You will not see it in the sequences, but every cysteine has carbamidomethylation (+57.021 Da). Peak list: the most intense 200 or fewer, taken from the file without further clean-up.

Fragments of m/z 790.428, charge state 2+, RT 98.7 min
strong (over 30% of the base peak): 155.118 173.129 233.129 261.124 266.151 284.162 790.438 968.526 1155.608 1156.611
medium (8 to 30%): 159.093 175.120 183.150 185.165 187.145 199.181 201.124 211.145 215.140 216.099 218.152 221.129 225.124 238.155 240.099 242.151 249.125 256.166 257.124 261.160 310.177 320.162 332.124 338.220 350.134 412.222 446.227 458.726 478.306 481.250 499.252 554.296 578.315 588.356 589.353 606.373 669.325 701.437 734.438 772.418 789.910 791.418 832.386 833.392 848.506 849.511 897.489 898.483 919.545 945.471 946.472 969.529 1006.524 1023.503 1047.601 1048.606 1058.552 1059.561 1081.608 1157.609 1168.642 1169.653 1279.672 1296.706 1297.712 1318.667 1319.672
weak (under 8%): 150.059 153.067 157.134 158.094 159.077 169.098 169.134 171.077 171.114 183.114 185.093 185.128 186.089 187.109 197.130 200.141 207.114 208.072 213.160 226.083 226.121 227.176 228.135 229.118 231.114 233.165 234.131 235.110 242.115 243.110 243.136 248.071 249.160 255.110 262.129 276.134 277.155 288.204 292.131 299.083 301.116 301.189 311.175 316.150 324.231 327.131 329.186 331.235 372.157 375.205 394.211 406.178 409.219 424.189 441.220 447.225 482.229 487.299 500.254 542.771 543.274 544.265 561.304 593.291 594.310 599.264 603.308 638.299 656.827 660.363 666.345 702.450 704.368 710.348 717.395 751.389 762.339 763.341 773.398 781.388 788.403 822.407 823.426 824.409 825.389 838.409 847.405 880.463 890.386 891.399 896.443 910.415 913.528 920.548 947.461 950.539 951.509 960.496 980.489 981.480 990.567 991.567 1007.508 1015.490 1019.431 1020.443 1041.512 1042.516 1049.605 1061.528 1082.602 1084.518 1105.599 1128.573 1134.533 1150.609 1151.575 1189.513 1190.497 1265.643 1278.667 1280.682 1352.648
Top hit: (ac)-LQQSLAYQQFLAK 80%
Annotation: 218.15 (y2), 331.24 (y3), 478.31 (y4), 897.49 (y7), 968.53 (y8), 1081.61 (y9), 1168.64 (y10), 1296.71 (y11), 284.16 (b2), 412.22 (b3), 499.25 (b4), 200.14 (y2-H2O), 201.12 (y2-NH3), 717.40 (y6-NH3), 880.46 (y7-NH3), 951.51 (y8-NH3), 1279.67 (y11-NH3), 704.37 (y12-NH3²⁺), 266.15 (b2-H2O), 394.21 (b3-H2O), 481.25 (b4-H2O), 482.23 (b4-NH3), 666.35 (b6-NH3), 256.17 (a2), 790.44 (p²⁺), 311.18 (int. QSL-H2O), 329.19 (int. QSL), 500.25 (b4 isotope), 969.53 (y8 isotope), 1082.60 (y9 isotope), 1169.65 (y10 isotope), 1280.68 (y11-NH3 isotope), 1297.71 (y11 isotope)

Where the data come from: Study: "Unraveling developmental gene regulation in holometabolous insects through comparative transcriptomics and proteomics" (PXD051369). Sampled organism(s): Bombyx mori. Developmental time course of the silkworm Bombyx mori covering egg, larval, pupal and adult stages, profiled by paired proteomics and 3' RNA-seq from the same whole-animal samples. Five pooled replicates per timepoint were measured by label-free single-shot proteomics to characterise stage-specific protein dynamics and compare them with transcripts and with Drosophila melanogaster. Experimental condition: material: whole animal; time: pupa, day 3 post-pupation; stage: pupa. Proteins were proteolysed with trypsin. Instrument: Orbitrap Exploris 480 (fragmentation by HCD).